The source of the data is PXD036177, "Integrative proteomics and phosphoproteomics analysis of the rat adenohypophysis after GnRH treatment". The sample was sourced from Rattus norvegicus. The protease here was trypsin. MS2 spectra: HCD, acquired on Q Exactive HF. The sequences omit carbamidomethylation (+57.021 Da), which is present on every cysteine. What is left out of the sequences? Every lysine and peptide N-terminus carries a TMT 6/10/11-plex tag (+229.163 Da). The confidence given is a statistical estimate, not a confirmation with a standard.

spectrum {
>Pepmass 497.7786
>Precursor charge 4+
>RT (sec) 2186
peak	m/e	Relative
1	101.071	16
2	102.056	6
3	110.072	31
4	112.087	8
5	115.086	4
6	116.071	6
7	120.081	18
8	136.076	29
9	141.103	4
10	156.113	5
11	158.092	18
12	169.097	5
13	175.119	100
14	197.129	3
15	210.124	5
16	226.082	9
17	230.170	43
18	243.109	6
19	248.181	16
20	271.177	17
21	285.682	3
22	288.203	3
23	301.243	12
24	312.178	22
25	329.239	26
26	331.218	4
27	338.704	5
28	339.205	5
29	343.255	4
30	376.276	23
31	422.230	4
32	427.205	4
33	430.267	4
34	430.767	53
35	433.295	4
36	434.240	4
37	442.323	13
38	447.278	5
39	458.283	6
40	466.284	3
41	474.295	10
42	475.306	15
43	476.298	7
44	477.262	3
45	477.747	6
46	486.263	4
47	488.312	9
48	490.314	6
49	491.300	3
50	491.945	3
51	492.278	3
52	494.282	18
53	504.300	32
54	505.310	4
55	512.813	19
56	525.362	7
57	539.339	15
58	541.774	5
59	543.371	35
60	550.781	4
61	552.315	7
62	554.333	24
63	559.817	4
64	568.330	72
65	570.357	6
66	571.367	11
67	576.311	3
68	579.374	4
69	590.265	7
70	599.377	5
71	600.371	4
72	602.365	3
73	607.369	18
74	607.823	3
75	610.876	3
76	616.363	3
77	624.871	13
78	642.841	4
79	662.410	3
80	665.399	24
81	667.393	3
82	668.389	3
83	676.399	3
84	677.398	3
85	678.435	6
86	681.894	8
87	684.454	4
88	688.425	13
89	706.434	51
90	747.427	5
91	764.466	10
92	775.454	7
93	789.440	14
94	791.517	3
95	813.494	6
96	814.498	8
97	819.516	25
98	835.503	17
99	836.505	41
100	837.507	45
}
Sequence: TYIPALEQSADGHK (prob. 90%)
Elemental formula: C83[13C]8H144N20[15N]2O27 | Theoretical neutral mass: 1987.0780 Da | Precursor error: +3.6 ppm | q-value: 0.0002 | Measured neutral mass: 1987.085 Da | Order not fixed by the main ion series: S9-D11, G12-H13
Fragment annotation: 101.071 is imm. Q; 102.056 is imm. E; 110.072 is imm. H; 136.076 is imm. Y; 230.170 is whole tag; 285.682 is y3^2; 331.218 is b1; 376.276 is y1; 422.230 is y6^2; 466.284 is a2; 477.747 is y7-NH3^2; 486.263 is y7^2; 494.282 is b2; 541.774 is y8-H2O^2; 550.781 is y8^2; 570.357 is y3; 579.374 is a3; 607.369 is b3; 642.841 is y10^2; 775.454 is b5
Probably mixed in: DILIEHYK [z=3] - 458.283 is b2; 539.339 is y2; 571.367 is b3; 676.399 is y3; 684.454 is b4; 813.494 is b5